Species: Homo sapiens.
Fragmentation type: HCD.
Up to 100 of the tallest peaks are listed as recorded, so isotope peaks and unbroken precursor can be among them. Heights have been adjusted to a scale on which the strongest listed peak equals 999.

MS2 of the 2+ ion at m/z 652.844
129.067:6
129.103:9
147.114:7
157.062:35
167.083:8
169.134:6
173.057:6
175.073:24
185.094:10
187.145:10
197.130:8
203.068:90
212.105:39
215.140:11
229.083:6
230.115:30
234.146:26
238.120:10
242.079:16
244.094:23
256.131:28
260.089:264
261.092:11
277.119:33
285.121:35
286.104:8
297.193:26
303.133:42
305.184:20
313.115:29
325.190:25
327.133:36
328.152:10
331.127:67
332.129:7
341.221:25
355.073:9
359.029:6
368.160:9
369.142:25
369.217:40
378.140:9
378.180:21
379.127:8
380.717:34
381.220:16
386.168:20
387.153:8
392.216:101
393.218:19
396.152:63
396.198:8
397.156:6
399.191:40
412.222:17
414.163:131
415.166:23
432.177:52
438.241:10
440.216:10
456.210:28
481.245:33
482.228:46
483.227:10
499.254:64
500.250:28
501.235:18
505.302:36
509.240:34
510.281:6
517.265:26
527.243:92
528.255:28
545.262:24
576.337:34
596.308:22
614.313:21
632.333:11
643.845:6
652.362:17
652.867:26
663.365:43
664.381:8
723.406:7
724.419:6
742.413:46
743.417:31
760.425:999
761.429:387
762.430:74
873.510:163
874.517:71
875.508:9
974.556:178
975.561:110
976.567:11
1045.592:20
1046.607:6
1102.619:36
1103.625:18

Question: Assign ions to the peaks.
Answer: 147.114 y1 +K, 234.146 y2 +S, 305.184 y3 +A, 392.216 y4 +S, 505.302 y5 +L, 576.337 y6 +A, 663.365 y7 +S, 760.425 y8 +P, 380.717 y8++, 873.510 y9 +L, 974.556 y10 +T, 1045.592 y11 +A, 1102.619 y12 +G, 203.068 b2 +SN(+0.98), 260.089 b3 +G, 331.127 b4 +A, 432.177 b5 +T, 545.262 b6 +L, 129.103 y1-H2O, 742.413 y8-H2O, 242.079 b3-H2O, 313.115 b4-H2O, 414.163 b5-H2O, 175.073 a2, 303.133 a4, 517.265 a6, 129.067 int(GA), 167.083 int(PS-H2O), 173.057 int(N(+0.98)G), 185.094 int(PS), 187.145 int(TL-CO), 197.130 int(TL-H2O), 212.105 int(GAT-H2O), 215.140 int(TL), 230.115 int(GAT), 238.120 int(PSA-H2O), 244.094 int(N(+0.98)GA), 256.131 int(PSA), 369.217 int(LPSA), 261.092 b3 isotope, 332.129 b4 isotope, 381.220 y8++ isotope, 393.218 y4 isotope, 415.166 b5-H2O isotope, 743.417 y8-H2O isotope, 761.429 y8 isotope, 762.430 y8 2nd isotope, 874.517 y9 isotope, 975.561 y10 isotope, 976.567 y10 2nd isotope, 1103.625 y12 isotope

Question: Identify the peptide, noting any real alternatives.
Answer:
- SN(+0.98)GATLPSALSASK, 99%

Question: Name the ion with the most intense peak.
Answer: m/z 760.425 corresponds to y8, i.e. the last 8 residues (PSALSASK), charge 1+.

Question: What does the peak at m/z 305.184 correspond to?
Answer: The ion y3 accounts for m/z 305.184: the last 3 residues (ASK), charge 1+.